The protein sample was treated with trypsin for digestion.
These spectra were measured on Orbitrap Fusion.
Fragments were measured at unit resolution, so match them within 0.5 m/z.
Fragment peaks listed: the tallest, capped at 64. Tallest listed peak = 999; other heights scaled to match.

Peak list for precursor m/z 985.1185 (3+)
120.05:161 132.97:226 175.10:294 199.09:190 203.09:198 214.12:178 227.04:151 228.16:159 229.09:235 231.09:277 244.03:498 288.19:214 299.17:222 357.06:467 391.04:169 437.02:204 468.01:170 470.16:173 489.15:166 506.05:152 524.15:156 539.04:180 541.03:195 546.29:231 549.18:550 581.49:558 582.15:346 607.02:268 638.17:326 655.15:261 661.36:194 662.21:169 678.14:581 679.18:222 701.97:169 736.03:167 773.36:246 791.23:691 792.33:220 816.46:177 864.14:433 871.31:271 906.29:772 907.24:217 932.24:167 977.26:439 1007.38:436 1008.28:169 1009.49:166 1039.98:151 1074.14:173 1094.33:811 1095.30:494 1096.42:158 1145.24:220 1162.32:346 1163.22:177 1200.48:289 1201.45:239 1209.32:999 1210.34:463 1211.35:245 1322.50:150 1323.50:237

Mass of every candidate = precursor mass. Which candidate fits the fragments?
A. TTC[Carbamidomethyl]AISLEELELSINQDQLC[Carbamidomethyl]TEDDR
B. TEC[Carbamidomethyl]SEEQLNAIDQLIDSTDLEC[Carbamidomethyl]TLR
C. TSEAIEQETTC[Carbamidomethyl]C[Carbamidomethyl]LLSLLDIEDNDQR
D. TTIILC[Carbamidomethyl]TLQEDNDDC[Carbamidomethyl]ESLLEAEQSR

B, namely TEC[Carbamidomethyl]SEEQLNAIDQLIDSTDLEC[Carbamidomethyl]TLR. b and y ion matches: 2 for A, 19 for B, 3 for C and 5 for D.

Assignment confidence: 99%
Fragment annotation:
- 175.10: y1
- 231.09: b2
- 288.19: y2
- 391.04: b3
- 549.18: y4
- 607.02: b5
- 638.17: b11²⁺
- 678.14: y5
- 679.18: y5 M+1
- 736.03: b6
- 773.36: y13-H2O²⁺ or y6-H2O
- 791.23: y6
- 792.33: y6 M+1
- 816.46: b14²⁺
- 864.14: b7
- 906.29: y7
- 907.24: y7 M+1
- 932.24: y16²⁺
- 977.26: b8
- 1007.38: y8
- 1008.28: y8 M+1
- 1094.33: y9
- 1095.30: y9 M+1
- 1145.24: b10-NH3
- 1162.32: b10
- 1163.22: b10 M+1
- 1209.32: y10
- 1210.34: y10 M+1
- 1322.50: y11